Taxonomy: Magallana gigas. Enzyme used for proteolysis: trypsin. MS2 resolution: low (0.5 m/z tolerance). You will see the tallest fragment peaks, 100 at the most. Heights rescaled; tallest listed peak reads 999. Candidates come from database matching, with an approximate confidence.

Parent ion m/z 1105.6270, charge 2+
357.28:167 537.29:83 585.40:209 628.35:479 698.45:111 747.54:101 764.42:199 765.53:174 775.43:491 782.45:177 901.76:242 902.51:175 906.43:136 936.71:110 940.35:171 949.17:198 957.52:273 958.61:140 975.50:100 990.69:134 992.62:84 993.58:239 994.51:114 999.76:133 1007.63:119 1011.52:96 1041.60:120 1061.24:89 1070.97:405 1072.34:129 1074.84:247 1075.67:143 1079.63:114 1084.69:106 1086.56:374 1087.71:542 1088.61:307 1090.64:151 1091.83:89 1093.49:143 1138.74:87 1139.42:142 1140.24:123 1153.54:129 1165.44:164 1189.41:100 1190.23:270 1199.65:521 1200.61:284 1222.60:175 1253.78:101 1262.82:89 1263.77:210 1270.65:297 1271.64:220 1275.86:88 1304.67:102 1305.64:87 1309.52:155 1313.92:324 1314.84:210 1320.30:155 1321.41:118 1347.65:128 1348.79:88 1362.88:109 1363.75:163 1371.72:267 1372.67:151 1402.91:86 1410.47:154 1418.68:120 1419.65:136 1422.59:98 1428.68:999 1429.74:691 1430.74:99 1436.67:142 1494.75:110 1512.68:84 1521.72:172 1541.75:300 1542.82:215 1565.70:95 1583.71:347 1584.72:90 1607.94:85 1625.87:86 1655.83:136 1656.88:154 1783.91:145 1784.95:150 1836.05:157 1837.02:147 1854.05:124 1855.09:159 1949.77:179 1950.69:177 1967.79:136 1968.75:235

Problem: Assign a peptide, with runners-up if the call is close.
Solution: VLTIGANLGTALEC[Carbamidomethyl]VLDIIPK
Chance of being right: 99%

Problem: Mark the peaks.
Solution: 357.28 [y3] | 537.29 [b6-18] | 585.40 [y5] | 698.45 [y6] | 764.42 [b8-18] | 782.45 [b8] | 949.17 [y18(2+)] | 957.52 [y8] | 958.61 [y8+i] | 993.58 [b11-18] | 999.76 [y19(2+)] | 1011.52 [b11] | 1086.56 [y9] | 1199.65 [y10] | 1200.61 [y10+i] | 1270.65 [y11] | 1271.64 [y11+i] | 1371.72 [y12] | 1372.67 [y12+i] | 1428.68 [y13] | 1429.74 [y13+i] | 1494.75 [b15-18] | 1512.68 [b15] | 1541.75 [y14] | 1542.82 [y14+i] | 1607.94 [b16-18] | 1625.87 [b16] | 1655.83 [y15] | 1656.88 [y15+i] | 1783.91 [y17] | 1784.95 [y17+i] | 1836.05 [b18-18] | 1837.02 [b18-18+i] | 1854.05 [b18] | 1855.09 [b18+i]

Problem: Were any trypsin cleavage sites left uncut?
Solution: No missed sites.

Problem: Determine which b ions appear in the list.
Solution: b8, b11, b15, b16 and b18.

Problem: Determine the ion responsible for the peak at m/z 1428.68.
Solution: Ion: y13. m/z: 1428.68. Corresponds to the last 13 residues (GTALECVLDIIPK), charge 1+.